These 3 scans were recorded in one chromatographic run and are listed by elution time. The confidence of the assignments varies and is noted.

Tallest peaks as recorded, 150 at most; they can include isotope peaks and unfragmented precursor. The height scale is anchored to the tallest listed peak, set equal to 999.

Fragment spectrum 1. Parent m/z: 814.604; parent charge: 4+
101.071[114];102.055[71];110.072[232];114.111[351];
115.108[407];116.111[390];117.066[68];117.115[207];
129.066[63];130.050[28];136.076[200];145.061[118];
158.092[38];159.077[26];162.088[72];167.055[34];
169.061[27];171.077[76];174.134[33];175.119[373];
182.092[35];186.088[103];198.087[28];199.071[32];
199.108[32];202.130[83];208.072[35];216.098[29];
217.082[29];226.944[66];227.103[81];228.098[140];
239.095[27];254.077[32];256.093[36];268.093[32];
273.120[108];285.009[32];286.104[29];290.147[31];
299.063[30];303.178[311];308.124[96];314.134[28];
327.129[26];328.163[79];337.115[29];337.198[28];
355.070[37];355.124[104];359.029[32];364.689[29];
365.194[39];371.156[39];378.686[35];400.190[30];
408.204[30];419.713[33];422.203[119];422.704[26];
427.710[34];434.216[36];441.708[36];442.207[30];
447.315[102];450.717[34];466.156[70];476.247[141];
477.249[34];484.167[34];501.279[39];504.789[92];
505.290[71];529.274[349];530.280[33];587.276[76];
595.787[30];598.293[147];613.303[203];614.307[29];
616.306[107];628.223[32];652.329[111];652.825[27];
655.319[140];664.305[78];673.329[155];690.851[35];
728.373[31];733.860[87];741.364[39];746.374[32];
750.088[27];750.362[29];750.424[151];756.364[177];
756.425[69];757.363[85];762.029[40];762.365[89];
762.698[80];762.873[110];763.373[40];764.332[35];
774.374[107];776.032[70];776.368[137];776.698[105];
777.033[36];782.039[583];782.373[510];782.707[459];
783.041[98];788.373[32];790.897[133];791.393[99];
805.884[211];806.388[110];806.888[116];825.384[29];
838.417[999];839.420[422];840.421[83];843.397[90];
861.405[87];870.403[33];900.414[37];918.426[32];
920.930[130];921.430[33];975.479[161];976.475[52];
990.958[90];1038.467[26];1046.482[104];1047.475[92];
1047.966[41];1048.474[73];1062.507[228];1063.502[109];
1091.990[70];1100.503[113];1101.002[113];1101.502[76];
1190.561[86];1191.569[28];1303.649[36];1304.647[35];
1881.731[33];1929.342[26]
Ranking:
  [iTRAQ4plex]-GTPESGTSGQS[Phospho]SDTESGYLQSHPQHSVDR	possible
  [iTRAQ4plex]-GTPESGTSGQSS[Phospho]DTESGYLQSHPQHSVDR	possible
Protein: Zinc finger and BTB domain-containing protein 20 (Zbtb20, Q8K0L9)
Position in protein: 214-242
Explained peaks (first sequence): 101.07 imm Q, 102.06 imm E, 110.07 imm H, 114.11 reporter ion, 115.11 reporter ion, 116.11 reporter ion, 117.07 int. SG-CO, 117.12 reporter ion, 136.08 imm Y, 145.06 int. SG, 158.09 y1-NH3, 159.08 int. GT, 174.13 a1, 175.12 y1, 186.09 int. GQ, 198.09 int. QS-H2O, 199.07 int. ES-H2O, 199.11 int. TP, 202.13 b1, 216.10 int. QS, 217.08 int. ES, 227.10 int. PE, 273.12 y2-NH3, 290.15 y2, 303.18 b2, 308.12 int. SGY, 314.13 int. PES, 371.16 int. PESG, 419.71 y7²⁺, 476.25 y4, 477.25 y4 13C, 501.28 a4, 529.27 b4, 530.28 b4 13C, 587.28 y10-NH3²⁺, 595.79 y10²⁺, 598.29 b5-H2O, 613.30 y5, 614.31 y5 13C, 616.31 b5, 652.33 y11²⁺, 652.83 y11²⁺ 13C, 655.32 b6-H2O, 664.31 int. PQHSVD, 673.33 b6, 733.86 y12²⁺, 741.36 y6, 756.36 b7-H2O, 757.36 b7-H2O 13C, 762.37 y13²⁺, 762.87 y13²⁺ 13C, 763.37 y13²⁺ 13C2, 774.37 b7, 805.88 y14²⁺, 806.39 y14²⁺ 13C, 806.89 y14²⁺ 13C2, 838.42 y7, 839.42 y7 13C, 840.42 y7 13C2, 843.40 b8-H2O, 861.41 b8, 870.40 y15²⁺, 900.41 b9-H2O, 918.43 b9, 920.93 y16²⁺, 921.43 y16²⁺ 13C, 975.48 y8, 976.48 y8 13C, 1046.48 b10, 1062.51 y9, 1063.50 y9 13C, 1190.56 y10, 1191.57 y10 13C, 1303.65 y11, 1304.65 y11 13C

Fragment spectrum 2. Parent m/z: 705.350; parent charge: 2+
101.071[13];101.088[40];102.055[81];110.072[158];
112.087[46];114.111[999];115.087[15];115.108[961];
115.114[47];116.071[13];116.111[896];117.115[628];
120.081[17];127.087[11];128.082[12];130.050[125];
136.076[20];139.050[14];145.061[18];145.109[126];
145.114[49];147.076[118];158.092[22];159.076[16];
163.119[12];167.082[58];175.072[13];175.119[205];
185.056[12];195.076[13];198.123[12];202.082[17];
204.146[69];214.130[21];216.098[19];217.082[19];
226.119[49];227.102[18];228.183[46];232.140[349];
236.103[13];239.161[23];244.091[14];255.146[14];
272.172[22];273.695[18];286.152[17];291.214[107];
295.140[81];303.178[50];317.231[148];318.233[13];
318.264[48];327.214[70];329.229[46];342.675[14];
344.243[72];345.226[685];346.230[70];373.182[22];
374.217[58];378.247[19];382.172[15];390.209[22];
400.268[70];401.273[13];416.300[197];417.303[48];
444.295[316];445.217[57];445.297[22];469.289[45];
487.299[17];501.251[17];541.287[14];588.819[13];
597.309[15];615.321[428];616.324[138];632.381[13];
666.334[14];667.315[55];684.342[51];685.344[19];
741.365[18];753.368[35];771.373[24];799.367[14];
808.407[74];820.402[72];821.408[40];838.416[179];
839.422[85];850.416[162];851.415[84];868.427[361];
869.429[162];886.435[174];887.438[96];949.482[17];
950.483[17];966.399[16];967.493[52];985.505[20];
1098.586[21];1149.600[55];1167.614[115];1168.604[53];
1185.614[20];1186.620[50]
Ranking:
  [iTRAQ4plex]-SIVPSS[Phospho]PQSQR	confident
Mods: an iTRAQ 4-plex tag on the N-terminus and phosphorylation on S6
Formula: C53[13C]3H97N17[15N]O22P
Protein: Stromal interaction molecule 2 (Stim2, P83093)
Position in protein: 518-528
Order taken from the database: P4-S6, P7-Q8
Explained peaks: 101.07 imm Q, 112.09 imm R-NH3, 114.11 reporter ion, 115.11 reporter ion, 115.11 reporter ion, 116.11 reporter ion, 117.12 reporter ion, 145.11 cleaved tag, 158.09 y1-NH3, 175.12 y1, 198.12 int. PQ-CO, 204.15 a1, 216.10 int. QS, 226.12 int. PQ, 232.14 b1, 286.15 y2-NH3, 303.18 y2, 317.23 a2, 318.23 a2 13C, 327.21 b2-H2O, 342.68 y6-H3PO4²⁺, 345.23 b2, 346.23 b2 13C, 373.18 y3-NH3, 390.21 y3, 416.30 a3, 417.30 a3 13C, 444.30 b3, 445.30 b3 13C, 597.31 y5-H2O, 615.32 y5, 616.32 y5 13C, 684.34 y6-H3PO4, 685.34 y6-H3PO4 13C, 771.37 y7-H3PO4, 868.43 y8-H3PO4, 869.43 y8-H3PO4 13C, 966.40 y8, 967.49 y9-H3PO4

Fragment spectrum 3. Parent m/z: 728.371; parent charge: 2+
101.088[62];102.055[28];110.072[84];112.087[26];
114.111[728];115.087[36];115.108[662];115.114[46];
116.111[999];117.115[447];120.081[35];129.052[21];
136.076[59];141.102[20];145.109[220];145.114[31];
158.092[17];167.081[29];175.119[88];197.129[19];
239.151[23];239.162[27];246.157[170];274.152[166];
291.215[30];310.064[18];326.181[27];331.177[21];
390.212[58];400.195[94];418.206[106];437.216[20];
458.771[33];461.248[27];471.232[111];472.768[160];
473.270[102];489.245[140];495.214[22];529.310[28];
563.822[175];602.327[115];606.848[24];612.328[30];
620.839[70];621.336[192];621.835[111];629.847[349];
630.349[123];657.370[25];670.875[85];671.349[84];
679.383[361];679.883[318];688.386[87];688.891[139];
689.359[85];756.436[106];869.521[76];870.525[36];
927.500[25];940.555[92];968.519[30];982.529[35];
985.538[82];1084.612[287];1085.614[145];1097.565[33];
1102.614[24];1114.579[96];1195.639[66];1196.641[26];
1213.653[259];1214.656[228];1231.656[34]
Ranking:
  [iTRAQ4plex]-EGSALSVRIS[Phospho]NV	confident
Mods: an iTRAQ 4-plex tag on the N-terminus and phosphorylation on S10
Formula: C55[13C]3H103N17[15N]O23P
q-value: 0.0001
Protein: ATP-sensitive inward rectifier potassium channel 10 (Kcnj10, Q9JM63)
Position in protein: 368-379
Order taken from the database: V7-R8, S10-V12
Explained peaks: 102.06 imm E, 112.09 imm R-NH3, 114.11 reporter ion, 115.11 reporter ion, 115.11 reporter ion, 116.11 reporter ion, 117.12 reporter ion, 145.11 cleaved tag, 246.16 a1, 274.15 b1, 331.18 b2, 390.21 a3, 400.20 b3-H2O, 418.21 b3, 461.25 a4, 471.23 b4-H2O, 472.77 b8²⁺, 473.27 b8²⁺ 13C, 489.25 b4, 529.31 b9²⁺, 563.82 b10-H3PO4²⁺, 602.33 b5, 620.84 b11-H3PO4²⁺, 671.35 b6-H2O, 679.38 p-H3PO4²⁺, 679.88 p-H3PO4²⁺ 13C, 689.36 b6, 756.44 y7-H3PO4, 869.52 y8-H3PO4, 870.53 y8-H3PO4 13C, 927.50 b8-NH3, 940.56 y9-H3PO4, 1084.61 y11-H3PO4, 1085.61 y11-H3PO4 13C

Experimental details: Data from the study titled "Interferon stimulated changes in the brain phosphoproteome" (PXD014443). Source organism: Mus musculus. The sample: material: primary astrocytes; extract: singly phosphorylated peptides; fraction: 2. For digestion, trypsin was used. The measurements were made on Q Exactive.